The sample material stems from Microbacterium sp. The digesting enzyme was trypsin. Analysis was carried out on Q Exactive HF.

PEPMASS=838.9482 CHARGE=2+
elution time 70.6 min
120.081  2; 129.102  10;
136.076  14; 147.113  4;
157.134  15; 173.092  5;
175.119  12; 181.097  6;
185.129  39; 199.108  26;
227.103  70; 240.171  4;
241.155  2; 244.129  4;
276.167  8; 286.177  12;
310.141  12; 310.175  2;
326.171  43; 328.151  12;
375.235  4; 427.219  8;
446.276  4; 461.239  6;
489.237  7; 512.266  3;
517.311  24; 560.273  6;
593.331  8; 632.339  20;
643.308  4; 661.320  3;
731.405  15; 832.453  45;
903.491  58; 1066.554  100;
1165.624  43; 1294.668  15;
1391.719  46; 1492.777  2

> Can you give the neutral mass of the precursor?
From (m/z − 1.00728) × 2 we get 1675.882 Da.

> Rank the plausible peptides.
LATPEVYATVDAASLR
Chance of being right: 99%
Competing matches: none

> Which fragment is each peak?
136.076 → imm. Y
157.134 → a2
173.092 → internal-AT
175.119 → y1
181.097 → internal-TP-H2O
185.129 → b2
199.108 → internal-TP
227.103 → internal-PE
286.177 → b3
310.141 → internal-TPE-H2O
326.171 → internal-PEV
328.151 → internal-TPE
375.235 → y3
427.219 → internal-TPEV
446.276 → y4
489.237 → internal-PEVY
517.311 → y5
560.273 → internal-PEVYA
593.331 → b6-H2O
632.339 → y6
661.320 → internal-PEVYAT
731.405 → y7
832.453 → y8
903.491 → y9
1066.554 → y10
1165.624 → y11
1294.668 → y12
1391.719 → y13
1492.777 → y14

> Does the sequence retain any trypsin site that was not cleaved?
No missed cleavages.

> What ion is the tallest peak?
m/z 1066.554 = y10; the last 10 residues (YATVDAASLR), charge 1+.

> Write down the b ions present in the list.
b2 and b3.

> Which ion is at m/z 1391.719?
Ion y13 is the peak at m/z 1391.719: the last 13 residues (PEVYATVDAASLR), charge 1+.